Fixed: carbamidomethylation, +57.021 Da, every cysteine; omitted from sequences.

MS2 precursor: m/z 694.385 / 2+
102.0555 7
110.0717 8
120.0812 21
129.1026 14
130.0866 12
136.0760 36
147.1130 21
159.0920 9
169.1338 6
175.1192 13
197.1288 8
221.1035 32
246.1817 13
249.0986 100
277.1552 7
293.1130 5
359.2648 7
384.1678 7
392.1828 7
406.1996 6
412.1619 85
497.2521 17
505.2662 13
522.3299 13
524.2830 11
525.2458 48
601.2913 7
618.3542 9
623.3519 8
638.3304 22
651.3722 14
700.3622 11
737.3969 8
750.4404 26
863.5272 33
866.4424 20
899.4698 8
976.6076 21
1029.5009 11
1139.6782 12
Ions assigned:
| m/z | ion |
|---|---|
| 147.1130 | y1 |
| 246.1817 | y2 |
| 359.2648 | y3 |
| 522.3299 | y4 |
| 651.3722 | y5 |
| 750.4404 | y6 |
| 863.5272 | y7 |
| 976.6076 | y8 |
| 1139.6782 | y9 |
| 249.0986 | b2 |
| 412.1619 | b3 |
| 525.2458 | b4 |
| 638.3304 | b5 |
| 737.3969 | b6 |
| 866.4424 | b7 |
| 1029.5009 | b8 |
| 129.1026 | y1-H2O |
| 130.0866 | y1-NH3 |
| 221.1035 | a2 |
| 384.1678 | a3 |
| 497.2521 | a4 |
| 277.1552 | int. YL |
| 293.1130 | int. EY |
| 392.1828 | int. VEY |
| 406.1996 | int. EYL |
| 505.2662 | int. LVEY |
| 102.0555 | imm. E |
| 110.0717 | imm. H |
| 136.0760 | imm. Y |
Sequence: (-17.03)-QHYLLVEYLVK, probability 0.99
Modifications: cyclisation to pyroglutamate on the N-terminus
Share of listed intensity explained: 85%
Cleavages seen: 9 of 10
Organism: Trypanosoma brucei
Stretches of unproven order: Q1-H2

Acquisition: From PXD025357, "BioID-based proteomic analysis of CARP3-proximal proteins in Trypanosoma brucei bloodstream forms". Organism(s): Trypanosoma brucei. Enzyme used for proteolysis: trypsin. Instrument: Q Exactive. Fragment m/z values are singly charged equivalents where a charge could be assigned, and as recorded otherwise.